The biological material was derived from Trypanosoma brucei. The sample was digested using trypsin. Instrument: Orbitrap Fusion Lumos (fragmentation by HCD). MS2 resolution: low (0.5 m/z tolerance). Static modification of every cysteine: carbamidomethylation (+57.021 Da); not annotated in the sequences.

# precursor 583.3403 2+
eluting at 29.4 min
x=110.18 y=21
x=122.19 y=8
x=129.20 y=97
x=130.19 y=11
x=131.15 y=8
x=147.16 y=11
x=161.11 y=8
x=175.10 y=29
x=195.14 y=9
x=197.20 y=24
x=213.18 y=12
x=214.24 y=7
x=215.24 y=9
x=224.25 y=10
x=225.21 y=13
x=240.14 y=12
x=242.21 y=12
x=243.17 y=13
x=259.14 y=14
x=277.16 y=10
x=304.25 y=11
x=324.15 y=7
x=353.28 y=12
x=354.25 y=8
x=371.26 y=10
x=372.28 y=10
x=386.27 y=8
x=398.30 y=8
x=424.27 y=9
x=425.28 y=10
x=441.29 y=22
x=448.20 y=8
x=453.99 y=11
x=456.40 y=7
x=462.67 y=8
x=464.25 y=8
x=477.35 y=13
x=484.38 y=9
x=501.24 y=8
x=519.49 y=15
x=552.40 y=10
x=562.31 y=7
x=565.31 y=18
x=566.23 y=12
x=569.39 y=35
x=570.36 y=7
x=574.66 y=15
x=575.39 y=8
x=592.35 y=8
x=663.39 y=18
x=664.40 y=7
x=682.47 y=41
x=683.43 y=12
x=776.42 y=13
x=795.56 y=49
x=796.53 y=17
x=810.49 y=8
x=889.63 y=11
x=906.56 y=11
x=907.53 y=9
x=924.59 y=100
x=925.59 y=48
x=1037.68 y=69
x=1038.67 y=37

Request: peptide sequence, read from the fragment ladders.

Charge 2+ and m/z 583.3403 put the neutral mass of the precursor at 1164.666 Da.

y ladder, starting at 19.018 for water plus a proton, read from the C-terminus:
y1 175.10: +156.08 = R
y2 304.25: +129.15 = E
y3 441.29: +137.04 = H
y4 569.39: +128.10 = K/Q
y5 682.47: +113.08 = L/I
y6 795.56: +113.09 = L/I
y7 924.59: +129.03 = E
y8 1037.68: +113.09 = L/I
From the last y ion to the whole peptide (MH+): 127.99 = K/Q

b ions in order from the N-terminus, measured from a proton (1.007):
b2 242.21: +241.20 = possibly K/Q + L/I
b3 371.26: +129.05 = E
b4 484.38: +113.12 = L/I

So the match is KLELLQHER, and its mass works out to 1164.662 Da. The ladders do not distinguish L from I or K from Q.

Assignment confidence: 99%
Identified fragments: {"175.10": "y1", "304.25": "y2", "441.29": "y3", "569.39": "y4", "682.47": "y5", "795.56": "y6", "398.30": "y6++", "924.59": "y7", "1037.68": "y8", "519.49": "y8++", "242.21": "b2", "371.26": "b3", "484.38": "b4", "424.27": "y3-NH3", "906.56": "y7-H2O", "224.25": "b2-H2O", "225.21": "b2-NH3", "353.28": "b3-H2O", "456.40": "a4", "574.66": "parent-H2O++", "110.18": "H immonium", "570.36": "y4 isotope", "683.43": "y5 isotope", "796.53": "y6 isotope", "925.59": "y7 isotope", "1038.67": "y8 isotope"}